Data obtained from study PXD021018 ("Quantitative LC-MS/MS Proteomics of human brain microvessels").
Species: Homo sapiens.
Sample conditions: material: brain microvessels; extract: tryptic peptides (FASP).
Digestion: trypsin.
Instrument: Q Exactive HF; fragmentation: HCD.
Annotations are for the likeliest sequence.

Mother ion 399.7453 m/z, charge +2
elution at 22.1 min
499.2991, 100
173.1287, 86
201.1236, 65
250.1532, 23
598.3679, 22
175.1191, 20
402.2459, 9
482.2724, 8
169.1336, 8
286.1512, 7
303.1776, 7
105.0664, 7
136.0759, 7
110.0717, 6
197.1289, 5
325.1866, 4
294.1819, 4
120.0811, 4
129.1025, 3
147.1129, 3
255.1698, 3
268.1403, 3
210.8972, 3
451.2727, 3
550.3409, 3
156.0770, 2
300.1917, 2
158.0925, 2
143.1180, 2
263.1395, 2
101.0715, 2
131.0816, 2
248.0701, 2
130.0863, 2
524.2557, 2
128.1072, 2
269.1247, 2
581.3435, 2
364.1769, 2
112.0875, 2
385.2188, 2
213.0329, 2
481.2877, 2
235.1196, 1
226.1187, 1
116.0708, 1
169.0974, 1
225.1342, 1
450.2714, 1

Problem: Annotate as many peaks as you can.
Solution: 175.1191 [y1 +R], 303.1776 [y2 +Q], 402.2459 [y3 +V], 499.2991 [y4 +P], 250.1532 [y4²⁺], 598.3679 [y5 +V], 201.1236 [b2 +SL], 300.1917 [b3 +V], 158.0925 [y1-NH3], 286.1512 [y2-NH3], 385.2188 [y3-NH3], 481.2877 [y4-H2O], 482.2724 [y4-NH3], 581.3435 [y5-NH3], 173.1287 [a2], 169.1336 [int. VP-CO], 197.1289 [int. VP], 325.1866 [int. PVQ], 101.0715 [Q immonium], 112.0875 [R-NH3 immonium]

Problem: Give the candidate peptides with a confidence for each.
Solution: SLVPVQR
Assignment confidence: very strong

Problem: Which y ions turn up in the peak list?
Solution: y1, y2, y3, y4 and y5.